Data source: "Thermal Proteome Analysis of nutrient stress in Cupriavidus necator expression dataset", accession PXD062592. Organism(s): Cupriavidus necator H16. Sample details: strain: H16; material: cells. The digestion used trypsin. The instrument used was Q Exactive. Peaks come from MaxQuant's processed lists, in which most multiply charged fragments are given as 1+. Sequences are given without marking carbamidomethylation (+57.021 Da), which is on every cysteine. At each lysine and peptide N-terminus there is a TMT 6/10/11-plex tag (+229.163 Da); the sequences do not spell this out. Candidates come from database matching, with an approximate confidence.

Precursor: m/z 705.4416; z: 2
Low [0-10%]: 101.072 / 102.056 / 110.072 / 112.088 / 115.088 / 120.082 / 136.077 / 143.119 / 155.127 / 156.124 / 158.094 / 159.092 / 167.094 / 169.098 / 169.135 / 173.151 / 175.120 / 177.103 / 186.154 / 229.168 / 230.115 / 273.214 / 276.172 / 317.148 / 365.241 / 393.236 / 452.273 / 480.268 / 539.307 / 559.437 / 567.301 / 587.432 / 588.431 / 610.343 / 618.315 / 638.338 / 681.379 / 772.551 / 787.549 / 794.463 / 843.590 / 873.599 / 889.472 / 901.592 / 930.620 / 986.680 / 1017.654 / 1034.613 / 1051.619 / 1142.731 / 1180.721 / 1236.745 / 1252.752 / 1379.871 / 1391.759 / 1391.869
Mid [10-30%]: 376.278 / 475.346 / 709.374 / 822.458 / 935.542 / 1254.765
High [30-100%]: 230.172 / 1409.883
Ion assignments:
mz,ion
376.278,y1 +K
475.346,y2 +V
588.431,y3 +L
772.551,y5 +AL
843.590,y6 +A
930.620,y7 +S
1017.654,y8 +S
393.236,b1 +Y
480.268,b2 +S
567.301,b3 +S
638.338,b4 +A
709.374,b5 +A
822.458,b6 +L
935.542,b7 +L
1034.613,b8 +V
365.241,a1
452.273,a2
539.307,a3
610.343,a4
681.379,a5
794.463,a6
1409.883,prec
230.115,int(SAA)
317.148,int(SSAA)
136.077,imm(Y)
230.172,cleaved tag
ID: YSSAALLVK (55%); else YSSAAILVK (40%)
Measured neutral mass: 1408.869 Da